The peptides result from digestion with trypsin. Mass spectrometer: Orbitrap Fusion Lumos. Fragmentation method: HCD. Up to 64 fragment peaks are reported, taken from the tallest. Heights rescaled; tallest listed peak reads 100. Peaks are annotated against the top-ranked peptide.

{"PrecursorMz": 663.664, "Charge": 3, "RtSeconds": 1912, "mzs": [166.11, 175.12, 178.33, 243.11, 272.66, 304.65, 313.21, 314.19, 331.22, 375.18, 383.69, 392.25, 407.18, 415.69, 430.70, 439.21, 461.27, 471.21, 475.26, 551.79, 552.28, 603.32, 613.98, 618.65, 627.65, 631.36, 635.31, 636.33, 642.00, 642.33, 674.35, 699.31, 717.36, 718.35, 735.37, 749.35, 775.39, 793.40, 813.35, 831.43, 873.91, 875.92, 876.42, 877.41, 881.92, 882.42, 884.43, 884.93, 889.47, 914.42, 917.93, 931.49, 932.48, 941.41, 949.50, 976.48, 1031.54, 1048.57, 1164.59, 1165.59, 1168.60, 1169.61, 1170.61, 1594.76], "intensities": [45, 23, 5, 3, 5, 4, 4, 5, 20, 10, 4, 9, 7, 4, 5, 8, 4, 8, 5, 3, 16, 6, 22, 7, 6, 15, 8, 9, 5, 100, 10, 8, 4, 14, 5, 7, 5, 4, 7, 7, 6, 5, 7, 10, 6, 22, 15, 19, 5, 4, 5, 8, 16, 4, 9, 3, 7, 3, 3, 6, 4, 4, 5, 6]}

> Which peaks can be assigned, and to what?
175.12 = y1 +R | 331.22 = y2 +R | 166.11 = y2(2+) | 735.37 = y6 | 949.50 = y8 +TI | 475.26 = y8(2+) | 1048.57 = y9 +V | 392.25 = b1 +[TMTpro]-S | 552.28 = b2 +C[Carbamidomethyl] | 699.31 = b3 +M[Oxidation] | 813.35 = b4 +N | 941.41 = b5 +Q | 313.21 = y2-H2O | 314.19 = y2-NH3 | 717.36 = y6-H2O | 718.35 = y6-NH3 | 831.43 = y7-NH3 | 931.49 = y8-H2O | 932.48 = y8-NH3 | 1031.54 = y9-NH3 | 635.31 = b3-CH4SO | 749.35 = b4-CH4SO | 877.41 = b5-CH4SO | 976.48 = b6-CH4SO | 1594.76 = b12-CH4SO | 642.33 = prec-CH4SO(3+)

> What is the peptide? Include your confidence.
[TMTpro]-SC[Carbamidomethyl]M[Oxidation]NQVTISTTDRR
ID confidence: confident

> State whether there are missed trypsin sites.
1 altogether: after R13.

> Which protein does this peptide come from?
Serine/threonine-protein kinase Chk1 (CHEK1, O14757), residues 407 to 420.

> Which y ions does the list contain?
y1, y2, y6, y8 and y9.